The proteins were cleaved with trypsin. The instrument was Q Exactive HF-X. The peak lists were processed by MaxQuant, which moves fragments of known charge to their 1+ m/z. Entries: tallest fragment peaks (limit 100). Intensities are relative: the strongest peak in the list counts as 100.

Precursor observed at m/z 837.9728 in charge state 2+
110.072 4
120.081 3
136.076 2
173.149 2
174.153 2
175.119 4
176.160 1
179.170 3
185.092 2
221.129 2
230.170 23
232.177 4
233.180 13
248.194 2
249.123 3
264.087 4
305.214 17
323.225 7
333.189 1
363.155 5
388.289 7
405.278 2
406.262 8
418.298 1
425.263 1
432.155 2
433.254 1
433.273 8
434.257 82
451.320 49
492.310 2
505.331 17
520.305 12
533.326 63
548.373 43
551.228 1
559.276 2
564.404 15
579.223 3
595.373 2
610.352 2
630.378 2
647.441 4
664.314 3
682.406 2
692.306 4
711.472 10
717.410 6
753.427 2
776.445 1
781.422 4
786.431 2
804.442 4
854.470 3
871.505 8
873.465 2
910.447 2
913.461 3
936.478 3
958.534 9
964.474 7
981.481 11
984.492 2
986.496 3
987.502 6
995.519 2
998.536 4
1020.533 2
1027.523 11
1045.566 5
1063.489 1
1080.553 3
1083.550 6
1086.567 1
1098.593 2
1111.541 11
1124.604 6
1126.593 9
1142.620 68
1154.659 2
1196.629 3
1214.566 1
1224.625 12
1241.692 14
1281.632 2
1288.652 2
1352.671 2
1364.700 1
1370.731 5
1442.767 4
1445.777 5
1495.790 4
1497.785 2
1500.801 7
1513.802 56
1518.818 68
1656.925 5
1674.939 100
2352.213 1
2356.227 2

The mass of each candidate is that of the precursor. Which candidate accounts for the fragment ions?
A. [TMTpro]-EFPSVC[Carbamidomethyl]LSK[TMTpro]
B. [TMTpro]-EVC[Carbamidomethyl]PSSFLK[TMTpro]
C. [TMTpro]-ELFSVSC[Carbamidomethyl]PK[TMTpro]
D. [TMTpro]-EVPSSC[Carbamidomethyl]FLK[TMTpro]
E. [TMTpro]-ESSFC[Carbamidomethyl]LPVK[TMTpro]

Candidate D, [TMTpro]-EVPSSC[Carbamidomethyl]FLK[TMTpro].

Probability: 0.99
Peak identities: 120.081 = F immonium | 185.092 = internal-PS | 305.214 = intact tag | 406.262 = a1 | 432.155 = internal-PSSC[Carbamidomethyl] | 434.257 = b1 | 451.320 = y1 | 505.331 = a2 | 533.326 = b2 | 564.404 = y2 | 579.223 = internal-PSSC[Carbamidomethyl]F | 630.378 = b3 | 692.306 = internal-PSSC[Carbamidomethyl]FL | 711.472 = y3 | 717.410 = b4 | 776.445 = a5 | 786.431 = b5-H2O | 804.442 = b5 | 854.470 = y4-NH3 | 871.505 = y4 | 936.478 = a6 | 958.534 = y5 | 964.474 = b6 | 1045.566 = y6 | 1083.550 = a7 | 1111.541 = b7 | 1124.604 = y7-H2O | 1142.620 = y7 | 1196.629 = a8 | 1224.625 = b8 | 1241.692 = y8 | 1674.939 = precursor